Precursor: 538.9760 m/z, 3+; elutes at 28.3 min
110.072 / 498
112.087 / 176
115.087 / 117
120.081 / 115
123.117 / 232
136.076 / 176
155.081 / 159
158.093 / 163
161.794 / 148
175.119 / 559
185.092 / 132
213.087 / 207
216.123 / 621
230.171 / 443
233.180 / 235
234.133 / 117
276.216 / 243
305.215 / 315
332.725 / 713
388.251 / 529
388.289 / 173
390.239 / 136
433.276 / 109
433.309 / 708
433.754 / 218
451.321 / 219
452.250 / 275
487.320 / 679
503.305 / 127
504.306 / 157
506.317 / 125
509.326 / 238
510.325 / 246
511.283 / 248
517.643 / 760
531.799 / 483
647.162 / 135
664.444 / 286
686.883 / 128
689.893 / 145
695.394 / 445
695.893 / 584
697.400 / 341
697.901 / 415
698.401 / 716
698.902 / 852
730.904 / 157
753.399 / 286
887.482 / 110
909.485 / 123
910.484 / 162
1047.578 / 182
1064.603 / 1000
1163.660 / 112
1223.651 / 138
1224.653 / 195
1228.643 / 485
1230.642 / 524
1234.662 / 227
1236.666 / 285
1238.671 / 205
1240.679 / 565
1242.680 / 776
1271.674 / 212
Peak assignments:
mz,ion
175.119,y1
664.444,y3
332.725,y3(2+)
390.239,y4(2+)
433.754,y5(2+)
1064.603,y7
452.250,b1
158.093,y1-NH3
1047.578,y7-NH3
487.320,b2-CH4SO
887.482,b6-CH4SO
517.643,parent-CH4SO(3+)
112.087,Imm-R-NH3
305.215,cleaved tag
Peptide call: [TMTpro]-M[Oxidation]VPTSDK[TMTpro]GR
Reliability: 0.99
Close rivals: nothing close
Formula: C56[13C]14H121N15[15N]4O21S; Calculated monoisotopic mass: 1613.9056 Da; Error: +0.3 ppm; Backbone bonds with an ion: 6 of 8; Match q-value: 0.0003; Species: Homo sapiens

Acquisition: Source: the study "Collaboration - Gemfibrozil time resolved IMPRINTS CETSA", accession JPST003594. Sample organism: Homo sapiens. Enzyme used for proteolysis: trypsin. Fragmentation was carried out by HCD, with Q Exactive as the instrument.